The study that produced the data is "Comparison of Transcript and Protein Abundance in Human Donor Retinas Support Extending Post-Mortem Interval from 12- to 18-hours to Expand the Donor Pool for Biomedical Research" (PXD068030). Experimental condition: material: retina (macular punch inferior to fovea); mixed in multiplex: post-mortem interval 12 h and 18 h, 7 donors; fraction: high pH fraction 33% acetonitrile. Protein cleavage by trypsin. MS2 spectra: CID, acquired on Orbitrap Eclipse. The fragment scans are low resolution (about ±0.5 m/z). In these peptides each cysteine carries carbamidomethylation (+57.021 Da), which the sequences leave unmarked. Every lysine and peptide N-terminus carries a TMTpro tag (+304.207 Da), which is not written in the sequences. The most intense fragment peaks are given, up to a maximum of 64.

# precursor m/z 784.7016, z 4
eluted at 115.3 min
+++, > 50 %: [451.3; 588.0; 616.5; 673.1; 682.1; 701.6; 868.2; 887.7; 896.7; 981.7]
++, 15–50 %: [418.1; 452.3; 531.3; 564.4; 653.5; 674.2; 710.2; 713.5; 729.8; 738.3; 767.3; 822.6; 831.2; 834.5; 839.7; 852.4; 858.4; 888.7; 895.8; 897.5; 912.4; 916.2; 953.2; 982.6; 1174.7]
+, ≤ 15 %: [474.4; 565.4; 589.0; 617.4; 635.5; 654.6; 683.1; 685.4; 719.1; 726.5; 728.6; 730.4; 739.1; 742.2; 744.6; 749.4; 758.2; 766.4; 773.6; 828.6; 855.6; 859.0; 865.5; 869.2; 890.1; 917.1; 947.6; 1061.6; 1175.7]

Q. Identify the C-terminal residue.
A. K, lysine.

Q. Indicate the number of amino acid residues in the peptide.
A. Peptide length = 25 residues.

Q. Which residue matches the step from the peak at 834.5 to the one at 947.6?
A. The interval measures 113.1 and matches leucine or isoleucine (L/I), residue mass 113.1.

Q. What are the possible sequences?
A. TITDVINIGIGGSDLGPLMVTEALK (0.99)

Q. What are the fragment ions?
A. 451.3: y1; 452.3: y1 iso1; 564.4: y2; 565.4: y2 iso1; 616.5: b9^2+; 635.5: y3; 653.5: y9^2+; 682.1: y10^2+; 701.6: b11^2+; 773.6: b13^2+; 834.5: b5; 839.7: y13^2+; 865.5: y5; 868.2: y14^2+; 887.7: b15^2+; 896.7: y15^2+; 916.2: b16^2+; 947.6: b6; 953.2: y16^2+; 981.7: y17^2+; 1061.6: b7; 1174.7: b8; 1175.7: b8 iso1

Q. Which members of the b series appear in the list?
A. b5, b6, b7, b8, b9, b11, b13, b15 and b16.

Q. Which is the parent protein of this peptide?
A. Glucose-6-phosphate isomerase (GPI, P06744), residues 148 to 172.

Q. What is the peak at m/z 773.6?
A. m/z 773.6 is due to b13^2+, that is, the first 13 residues (TITDVINIGIGGS), charge 2+.

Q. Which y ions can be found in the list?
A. y1, y2, y3, y5, y9, y10, y13, y14, y15, y16 and y17.